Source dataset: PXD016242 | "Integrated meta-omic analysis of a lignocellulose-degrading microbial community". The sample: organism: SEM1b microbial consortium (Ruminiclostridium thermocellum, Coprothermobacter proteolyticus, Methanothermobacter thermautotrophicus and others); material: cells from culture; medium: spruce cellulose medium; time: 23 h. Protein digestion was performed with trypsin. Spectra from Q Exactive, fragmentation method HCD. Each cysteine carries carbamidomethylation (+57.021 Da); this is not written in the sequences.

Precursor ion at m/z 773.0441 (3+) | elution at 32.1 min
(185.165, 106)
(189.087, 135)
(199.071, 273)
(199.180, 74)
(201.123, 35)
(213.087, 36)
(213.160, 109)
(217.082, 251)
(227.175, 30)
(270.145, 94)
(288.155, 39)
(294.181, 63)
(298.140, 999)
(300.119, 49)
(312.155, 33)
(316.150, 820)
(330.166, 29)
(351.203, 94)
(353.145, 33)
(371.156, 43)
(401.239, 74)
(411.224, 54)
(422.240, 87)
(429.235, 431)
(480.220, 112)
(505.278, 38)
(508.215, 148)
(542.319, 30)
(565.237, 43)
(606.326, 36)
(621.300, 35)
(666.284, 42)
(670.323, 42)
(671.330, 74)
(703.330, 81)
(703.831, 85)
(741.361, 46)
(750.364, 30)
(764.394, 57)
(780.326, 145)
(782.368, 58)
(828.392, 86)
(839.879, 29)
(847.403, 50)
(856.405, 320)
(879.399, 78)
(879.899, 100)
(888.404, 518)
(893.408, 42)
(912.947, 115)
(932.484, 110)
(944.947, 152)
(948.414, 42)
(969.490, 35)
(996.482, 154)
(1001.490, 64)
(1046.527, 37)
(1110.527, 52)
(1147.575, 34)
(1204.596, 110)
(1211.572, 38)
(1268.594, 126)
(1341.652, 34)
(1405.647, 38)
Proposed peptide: DTVIIPDSAHGTNPASATM[+15.9949]AGFK
Certainty: very high
Formula: C99H157N27O35S
Theoretical neutral mass: 2316.1056 Da
Precursor mass error: +2.1 ppm
Bonds covered: 17 of 22
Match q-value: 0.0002
Protein: Probable glycine dehydrogenase (decarboxylating) subunit 2 (gcvPB, B5Y9D3)
Residues: 155-177
Observed mass: 2316.110 Da
Order not shown by the fragments: D1-T2, S8-A9, P14-A15, T18-M19, F22-K23
Fragment matches:
185.165  internal-VI-CO
189.087  a2
199.071  b2-H2O
199.180  internal-II-CO
201.123  internal-TV
213.087  internal-PD
213.160  internal-VI
217.082  b2
227.175  internal-II
288.155  a3
294.181  y2
298.140  b3-H2O
300.119  internal-PDS
316.150  b3
351.203  y3
371.156  internal-PDSA
401.239  a4
411.224  b4-H2O
422.240  y4
429.235  b4
505.278  y5-CH4SO
508.215  internal-PDSAH
542.319  b5
565.237  internal-PDSAHG
606.326  y6-CH4SO
670.323  y6
671.330  y14-CH4SO^2+
703.330  y14^2+
703.831  y14^2+ 13C
741.361  y7
750.364  y16-CH4SO^2+
764.394  y8-CH4SO
782.368  y16^2+
828.392  y8
839.879  y17^2+
856.405  y18-CH4SO^2+
879.399  y18-H2O^2+
879.899  y18-NH3^2+
888.404  y18^2+
912.947  y19-CH4SO^2+
932.484  y10-CH4SO
944.947  y19^2+
969.490  y20-CH4SO^2+
996.482  y10
1001.490  y20^2+
1046.527  y11-CH4SO
1110.527  y11
1147.575  y12-CH4SO
1204.596  y13-CH4SO
1211.572  y12
1268.594  y13
1341.652  y14-CH4SO
1405.647  y14